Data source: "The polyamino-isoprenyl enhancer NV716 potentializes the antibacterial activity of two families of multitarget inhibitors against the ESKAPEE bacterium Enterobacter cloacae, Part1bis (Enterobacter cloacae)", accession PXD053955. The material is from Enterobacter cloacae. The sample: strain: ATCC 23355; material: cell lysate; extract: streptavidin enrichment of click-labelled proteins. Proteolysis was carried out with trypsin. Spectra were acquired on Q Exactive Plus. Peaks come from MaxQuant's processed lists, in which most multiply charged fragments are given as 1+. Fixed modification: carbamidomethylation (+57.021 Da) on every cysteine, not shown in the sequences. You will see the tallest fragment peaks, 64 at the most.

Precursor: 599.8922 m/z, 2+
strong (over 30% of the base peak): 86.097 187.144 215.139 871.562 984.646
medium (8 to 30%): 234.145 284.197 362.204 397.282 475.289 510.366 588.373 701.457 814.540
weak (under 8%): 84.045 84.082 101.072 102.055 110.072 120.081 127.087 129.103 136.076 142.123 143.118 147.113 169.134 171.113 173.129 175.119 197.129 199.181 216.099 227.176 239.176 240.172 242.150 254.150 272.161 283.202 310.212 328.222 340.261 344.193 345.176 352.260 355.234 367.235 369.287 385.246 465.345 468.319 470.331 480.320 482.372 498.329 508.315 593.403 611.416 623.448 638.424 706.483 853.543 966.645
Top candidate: TLIGLLLLQSK
Estimated confidence: very strong, 99%
Molecular formula: C56H103N13O15
Explained intensity: 91%
Cleavages seen: 9 of 10
Taxon: Enterobacter cloacae
Neutral mass: 1197.770 Da
Residues the ladder does not order: T1-L2
Interpreted peaks: 84.045: immonium Q-NH3; 84.082: immonium K-NH3; 86.097: immonium L/I; 101.072: immonium Q; 129.103: y1-H2O; 143.118: int. IG-CO; 147.113: y1; 171.113: int. IG; 187.144: a2; 197.129: b2-H2O; 199.181: int. LI-CO; 215.139: b2; 216.099: int. QS; 227.176: int. LI; 234.145: y2; 242.150: int. LQ; 284.197: int. LIG; 310.212: b3-H2O; 328.222: b3; 340.261: int. LLL; 344.193: y3-H2O; 345.176: y3-NH3; 355.234: int. LLQ; 362.204: y3; 367.235: b4-H2O; 385.246: b4; 397.282: int. LIGL; 468.319: int. LLLQ; 470.331: a5; 475.289: y4; 480.320: b5-H2O; 498.329: b5; 588.373: y5; 593.403: b6-H2O; 611.416: b6; 701.457: y6; 706.483: b7-H2O; 814.540: y7; 871.562: y8; 966.645: y9-H2O; 984.646: y9